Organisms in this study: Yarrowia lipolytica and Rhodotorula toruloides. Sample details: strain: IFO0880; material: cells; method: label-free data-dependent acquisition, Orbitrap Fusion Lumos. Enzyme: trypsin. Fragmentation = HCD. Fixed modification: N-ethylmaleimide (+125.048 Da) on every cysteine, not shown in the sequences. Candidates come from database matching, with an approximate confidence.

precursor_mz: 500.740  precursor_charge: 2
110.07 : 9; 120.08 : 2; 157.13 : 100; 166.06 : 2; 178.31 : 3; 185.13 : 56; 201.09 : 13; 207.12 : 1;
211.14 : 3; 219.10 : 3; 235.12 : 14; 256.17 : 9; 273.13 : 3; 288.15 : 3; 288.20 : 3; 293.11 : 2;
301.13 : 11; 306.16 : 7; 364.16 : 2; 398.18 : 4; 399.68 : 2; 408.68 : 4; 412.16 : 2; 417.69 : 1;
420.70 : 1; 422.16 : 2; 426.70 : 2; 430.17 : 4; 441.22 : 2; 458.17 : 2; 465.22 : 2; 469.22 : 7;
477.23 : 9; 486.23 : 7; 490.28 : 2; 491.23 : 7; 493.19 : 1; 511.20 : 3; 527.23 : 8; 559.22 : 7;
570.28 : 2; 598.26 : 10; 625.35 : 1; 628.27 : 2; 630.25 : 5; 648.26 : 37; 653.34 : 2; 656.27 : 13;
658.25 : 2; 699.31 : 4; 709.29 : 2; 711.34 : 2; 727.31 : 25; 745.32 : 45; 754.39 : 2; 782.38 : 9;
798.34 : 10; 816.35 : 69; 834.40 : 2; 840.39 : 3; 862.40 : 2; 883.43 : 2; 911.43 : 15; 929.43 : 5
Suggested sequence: ALAPHYEEA - secure, 99%
Chemical formula: C45H65N11O15
Calculated mass: 999.4662 Da
Specificity: one end was not made by the enzyme
Peak labels:
a(2)+: 157.13
y(7)+: 816.35
b(2)+: 185.13
y(6)+: 745.32
y(5)+: 648.26
y(6)-H2O+: 727.31
b(8)+: 911.43
internal PH: 235.12
y(2)-H2O+: 201.09
internal PHYEE: 656.27
internal HY: 301.13
y(7)-H2O+: 798.34
b(7)+: 782.38
Imm-H: 110.07
b(3)+: 256.17
internal PHYE: 527.23
internal APH: 306.16
internal HYEE: 559.22
internal APHY: 469.22
y(5)-H2O+: 630.25
y(8)+: 929.43
internal HYE: 430.17
y(7)++: 408.68
internal PHY: 398.18
internal HY-CO: 273.13
y(2)+: 219.10
y(4)+: 511.20
y(6)-H2O++: 364.16
y(8)++: 465.22
b(6)+: 653.34
internal HYE-H2O: 412.16
internal YEE: 422.16
y(7)-H2O++: 399.68
b(5)+: 490.28
a(7)+: 754.39
internal YE: 293.11
a(8)+: 883.43
y(4)-H2O+: 493.19
internal PH-CO: 207.12
a(6)+: 625.35